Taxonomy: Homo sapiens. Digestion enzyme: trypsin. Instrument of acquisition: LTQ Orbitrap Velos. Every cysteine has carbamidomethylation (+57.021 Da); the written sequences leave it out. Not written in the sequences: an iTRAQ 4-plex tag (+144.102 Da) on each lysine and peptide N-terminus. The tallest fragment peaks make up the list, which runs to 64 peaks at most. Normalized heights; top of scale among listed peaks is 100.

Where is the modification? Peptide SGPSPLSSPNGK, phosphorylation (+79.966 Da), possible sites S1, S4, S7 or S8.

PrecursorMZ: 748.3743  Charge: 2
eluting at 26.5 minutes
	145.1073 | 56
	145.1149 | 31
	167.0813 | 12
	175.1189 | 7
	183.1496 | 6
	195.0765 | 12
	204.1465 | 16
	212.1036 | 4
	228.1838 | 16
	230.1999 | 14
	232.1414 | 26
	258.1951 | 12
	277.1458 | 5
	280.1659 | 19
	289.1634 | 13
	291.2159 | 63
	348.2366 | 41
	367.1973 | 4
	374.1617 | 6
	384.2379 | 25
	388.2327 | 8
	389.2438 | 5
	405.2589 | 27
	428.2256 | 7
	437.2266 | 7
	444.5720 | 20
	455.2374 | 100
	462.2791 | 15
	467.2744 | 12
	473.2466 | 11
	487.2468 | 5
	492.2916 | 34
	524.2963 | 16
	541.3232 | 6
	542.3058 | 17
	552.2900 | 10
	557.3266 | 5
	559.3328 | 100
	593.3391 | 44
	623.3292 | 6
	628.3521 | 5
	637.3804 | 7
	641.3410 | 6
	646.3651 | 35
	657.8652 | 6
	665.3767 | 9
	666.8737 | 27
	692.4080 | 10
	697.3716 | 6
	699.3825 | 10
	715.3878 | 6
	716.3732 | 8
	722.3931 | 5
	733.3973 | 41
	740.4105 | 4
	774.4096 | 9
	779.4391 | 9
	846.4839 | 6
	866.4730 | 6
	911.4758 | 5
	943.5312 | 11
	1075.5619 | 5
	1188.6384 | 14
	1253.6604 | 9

Modification at S4 explains b1 at 232.1414 and b2 at 289.1634; modification at S1 does not. Placement on S4 fits y6 at 733.3973, y7 at 846.4839 and y8 at 943.5312; placement on S7 does not. It is S4, and not S8, that fits y5 at 646.3651, y6 at 733.3973 and y8 at 943.5312. The site is S4: SGPS[+79.9663]PLSSPNGK.

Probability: 99%
Fragment matches: 455.2374 b4-H3PO4; 559.3328 y4; 291.2159 y1; 145.1073 intact tag; 348.2366 y2; 733.3973 y6; 646.3651 y5; 232.1414 b1; 542.3058 y4-NH3; 204.1465 a1; 462.2791 y3; 289.1634 b2; 943.5312 y8; 552.2900 b5-H3PO4; 699.3825 parent-H3PO4++; 665.3767 b6-H3PO4; 716.3732 y6-NH3; 541.3232 y4-H2O; 846.4839 y7; 715.3878 y6-H2O; 628.3521 y5-H2O; 212.1036 internal-PN